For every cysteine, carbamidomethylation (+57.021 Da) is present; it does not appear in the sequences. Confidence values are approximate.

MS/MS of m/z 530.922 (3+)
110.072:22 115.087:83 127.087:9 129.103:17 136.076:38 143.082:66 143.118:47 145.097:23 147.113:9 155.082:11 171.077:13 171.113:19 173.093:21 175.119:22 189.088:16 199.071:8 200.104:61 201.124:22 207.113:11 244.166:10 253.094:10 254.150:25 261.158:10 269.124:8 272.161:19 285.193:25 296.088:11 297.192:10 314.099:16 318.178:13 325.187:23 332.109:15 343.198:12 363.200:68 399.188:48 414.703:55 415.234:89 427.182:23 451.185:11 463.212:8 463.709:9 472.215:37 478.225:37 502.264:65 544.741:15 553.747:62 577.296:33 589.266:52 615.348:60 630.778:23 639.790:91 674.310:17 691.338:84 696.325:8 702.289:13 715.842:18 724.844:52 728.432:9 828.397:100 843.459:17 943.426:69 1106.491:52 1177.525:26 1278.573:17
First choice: AAGLTAYN[Deamidated]HNVDTSR (confidence 99%)
Mods: deamidation on N8
Chemical formula: C66H103N21O25
Monoisotopic mass: 1589.7434 Da
Explained intensity: 71%
Bonds covered: 12 of 14
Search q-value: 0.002
Identified fragments: imm(H) at 110.072, a2 at 115.087, imm(Y) at 136.076, b2 at 143.082, internal-GL-CO at 143.118, internal-TA-CO at 145.097, internal-TA-H2O at 155.082, internal-TS-H2O at 171.077, internal-GL at 171.113, internal-TA at 173.093, y1 at 175.119, internal-TS at 189.088, b3 at 200.104, internal-N[Deamidated]H at 253.094, internal-GLT-H2O at 254.150, internal-GLT at 272.161, internal-AGLT at 343.198, y3 at 363.200, y7++ at 414.703, internal-TAYN[Deamidated] at 451.185, y8-H2O++ at 463.212, y8++ at 472.215, y4 at 478.225, y9-H2O++ at 544.741, y9++ at 553.747, y5 at 577.296, y10++ at 589.266, y11++ at 639.790, y6-NH3 at 674.310, y6 at 691.338, y13-H2O++ at 715.842, y13++ at 724.844, y7 at 828.397, y8 at 943.426, y9 at 1106.491, y10 at 1177.525, y11 at 1278.573

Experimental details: Sampled organism(s): Fusarium graminearum. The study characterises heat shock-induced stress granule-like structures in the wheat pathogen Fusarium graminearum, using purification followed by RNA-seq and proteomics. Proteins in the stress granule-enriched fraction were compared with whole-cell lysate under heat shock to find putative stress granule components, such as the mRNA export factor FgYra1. Experimental condition: extract: stress granule-enriched fraction. Digested with trypsin. The measurements were made on Q Exactive.